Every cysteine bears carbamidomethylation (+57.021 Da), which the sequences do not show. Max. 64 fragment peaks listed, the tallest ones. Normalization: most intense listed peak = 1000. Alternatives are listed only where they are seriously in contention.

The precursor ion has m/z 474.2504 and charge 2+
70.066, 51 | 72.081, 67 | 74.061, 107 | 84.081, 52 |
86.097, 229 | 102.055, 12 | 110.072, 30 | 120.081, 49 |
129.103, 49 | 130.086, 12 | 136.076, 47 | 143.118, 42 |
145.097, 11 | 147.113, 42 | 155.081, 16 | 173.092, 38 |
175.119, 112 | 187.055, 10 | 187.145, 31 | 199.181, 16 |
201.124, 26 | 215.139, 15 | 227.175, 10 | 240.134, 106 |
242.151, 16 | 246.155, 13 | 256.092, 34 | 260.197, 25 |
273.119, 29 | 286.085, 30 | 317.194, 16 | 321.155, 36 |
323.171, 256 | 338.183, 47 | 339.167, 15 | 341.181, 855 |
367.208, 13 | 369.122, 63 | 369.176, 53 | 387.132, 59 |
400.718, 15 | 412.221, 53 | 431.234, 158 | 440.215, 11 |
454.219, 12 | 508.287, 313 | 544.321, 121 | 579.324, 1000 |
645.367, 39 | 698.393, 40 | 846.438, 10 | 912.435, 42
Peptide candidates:
#1 TD[Dehydrated]GIAGLYR	80%
Labelled peaks:
y1	175.119
y2	338.183
y4	508.287
y5	579.324
y8	846.438
b3	256.092
b4	369.176
b5	440.215
y2-NH3	321.155
a1	74.061
a4	341.181
a5	412.221
internal GIA	242.151
internal D[Dehydrated]GIA	339.167
immonium L/I	86.097
immonium Y	136.076

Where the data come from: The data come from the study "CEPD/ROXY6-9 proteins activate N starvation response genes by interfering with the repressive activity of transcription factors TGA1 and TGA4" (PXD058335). The specimen is from Arabidopsis thaliana. Roots labeled with 150 µM biotin for 1 h; streptavidin bead enrichment of biotinylated proteins, SDS-PAGE in-gel trypsin digest, C18 StageTip cleanup; nanoLC-MS/MS on Q Exactive HF, DDA top10 HCD. Experimental condition: strain: Col-0; material: root; treatment: biotin 150 µM, 1 h; extract: streptavidin pull-down of biotinylated proteins. Proteins were cut into peptides with trypsin. The data come from Q Exactive HF. The software merged each recognised isotope cluster into one peak at charge 1.